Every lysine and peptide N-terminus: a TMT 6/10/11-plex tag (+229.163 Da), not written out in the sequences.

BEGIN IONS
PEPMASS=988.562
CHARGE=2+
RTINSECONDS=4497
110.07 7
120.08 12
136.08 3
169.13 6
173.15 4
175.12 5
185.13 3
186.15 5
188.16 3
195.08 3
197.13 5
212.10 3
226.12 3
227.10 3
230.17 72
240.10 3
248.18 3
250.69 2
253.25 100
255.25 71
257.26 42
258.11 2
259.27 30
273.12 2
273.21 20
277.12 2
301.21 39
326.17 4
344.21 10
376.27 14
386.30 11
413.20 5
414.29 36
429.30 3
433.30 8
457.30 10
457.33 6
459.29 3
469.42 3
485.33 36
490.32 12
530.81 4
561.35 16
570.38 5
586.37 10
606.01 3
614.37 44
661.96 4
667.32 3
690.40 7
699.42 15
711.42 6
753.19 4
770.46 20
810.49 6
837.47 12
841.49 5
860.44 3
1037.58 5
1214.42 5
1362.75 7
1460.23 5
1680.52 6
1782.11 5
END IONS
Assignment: ALAEPVESLFEAGGK
Reliability: confident
Mods: only the fixed ones; Molecular formula: C84[13C]8H148N18[15N]2O27; Matched intensity: 48%; From protein: Protein ROOT HAIR DEFECTIVE 3 homolog (KIW84_014648, A0A9D5GZD3); Position in protein: 468-482; Protein's organism: Pisum sativum
Peak identities:
y_1 +K 376.27
y_2 +G 433.30
y_3 +G 490.32
y_4 +A 561.35
y_5 +E 690.40
y_6 +F 837.47
y_8 +SL 1037.58
y_11 +PVE 1362.75
b_1 +A 301.21
b_2 +L 414.29
b_3 +A 485.33
b_4 +E 614.37
b_5 +P 711.42
b_6 +V 810.49
a_1 273.21
a_2 386.30
a_3 457.33
a_4 586.37
internal EAG-18 240.10
internal EAG 258.11
internal EPV 326.17
internal PVES 413.20
imm F 120.08
cleaved tag 230.17

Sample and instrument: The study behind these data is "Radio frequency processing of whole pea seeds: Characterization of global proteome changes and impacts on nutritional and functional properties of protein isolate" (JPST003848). Sample from Lathyrus oleraceus subsp. oleraceus. Conditions of this sample: material: seed protein isolate. Protein digestion was performed with trypsin. Spectra from Q Exactive.